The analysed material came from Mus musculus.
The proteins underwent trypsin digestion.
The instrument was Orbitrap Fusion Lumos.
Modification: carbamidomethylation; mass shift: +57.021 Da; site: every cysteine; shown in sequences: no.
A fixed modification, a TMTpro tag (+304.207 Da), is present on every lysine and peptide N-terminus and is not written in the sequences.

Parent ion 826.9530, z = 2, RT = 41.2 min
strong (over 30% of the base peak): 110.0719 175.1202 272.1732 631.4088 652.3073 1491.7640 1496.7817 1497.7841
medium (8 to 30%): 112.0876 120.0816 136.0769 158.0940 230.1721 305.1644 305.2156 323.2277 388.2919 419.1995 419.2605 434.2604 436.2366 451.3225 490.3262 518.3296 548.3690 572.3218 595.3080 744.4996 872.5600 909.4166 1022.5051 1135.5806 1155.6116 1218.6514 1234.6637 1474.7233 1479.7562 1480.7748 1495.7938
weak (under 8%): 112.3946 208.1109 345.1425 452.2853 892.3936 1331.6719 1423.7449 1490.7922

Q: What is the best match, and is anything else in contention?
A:
1) NVLIQESENFR (prob. 0.99)

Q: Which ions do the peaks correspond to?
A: 175.1202 -> y1, 436.2366 -> y3, 652.3073 -> y5, 909.4166 -> y7, 1022.5051 -> y8, 1135.5806 -> y9, 1234.6637 -> y10, 419.2605 -> b1, 518.3296 -> b2, 631.4088 -> b3, 744.4996 -> b4, 872.5600 -> b5, 158.0940 -> y1-17, 305.1644 -> y2-17, 419.1995 -> y3-17, 892.3936 -> y7-17, 490.3262 -> a2, 345.1425 -> int(QES), 112.0876 -> R-17 immonium, 120.0816 -> F immonium, 305.2156 -> intact tag